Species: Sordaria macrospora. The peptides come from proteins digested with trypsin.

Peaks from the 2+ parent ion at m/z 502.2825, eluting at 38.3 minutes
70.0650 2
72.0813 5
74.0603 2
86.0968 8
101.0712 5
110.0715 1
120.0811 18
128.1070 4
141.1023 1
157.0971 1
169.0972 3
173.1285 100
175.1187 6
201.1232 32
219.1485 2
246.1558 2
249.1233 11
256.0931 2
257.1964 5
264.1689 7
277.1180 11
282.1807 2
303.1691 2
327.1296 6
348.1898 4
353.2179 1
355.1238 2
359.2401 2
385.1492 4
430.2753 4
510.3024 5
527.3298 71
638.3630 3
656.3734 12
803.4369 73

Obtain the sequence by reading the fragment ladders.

Taking the precursor at m/z 502.2825 with its charge of 2+, we get a neutral mass of 1002.550 Da.

For the y series, read from the C-terminus and start from water plus a proton (19.018):
y1 175.1187: +156.1009 = R
y2 246.1558: +71.0371 = A
y3 359.2401: +113.0843 = L/I
y4 430.2753: +71.0352 = A
y5 527.3298: +97.0545 = P
y6 656.3734: +129.0436 = E
y7 803.4369: +147.0635 = F
From the last y ion to the intact peptide (MH+): 200.12 = a gap that may be L/I + S, or T + V (this step gives no order)

Reading the b ions from the N-terminus, with a proton (1.007) as the start:
b2 201.1232: +200.1159 = a gap that may be L/I + S, or T + V (this step gives no order)
b3 348.1898: +147.0666 = F

These steps get as far as [200.1159 Da]FEPALAR, leaving the gaps open. I and L are not distinguished.

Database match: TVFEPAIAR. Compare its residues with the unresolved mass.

TV weighs 200.116, for the gap of 200.1159.
Its calculated mass is 1002.550 Da, and the precursor gives 1002.550.

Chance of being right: 0.99
Annotated peaks: {"a2": 173.13, "y7": 803.44, "y5": 527.33, "b2": 201.12, "imm(F)": 120.08, "y6": 656.37, "int(FE)": 277.12, "int(FE-28)": 249.12, "imm(L/I)": 86.10, "y5(2+)": 264.17, "y1": 175.12, "imm(V)": 72.08, "y5-17": 510.30, "b3": 348.19, "y4": 430.28, "y6-18": 638.36, "int(PA)": 169.10, "int(PAI)": 282.18, "imm(P)": 70.07, "a1": 74.06, "y3": 359.24, "y2": 246.16, "int(PAIA)": 353.22, "int(PA-28)": 141.10}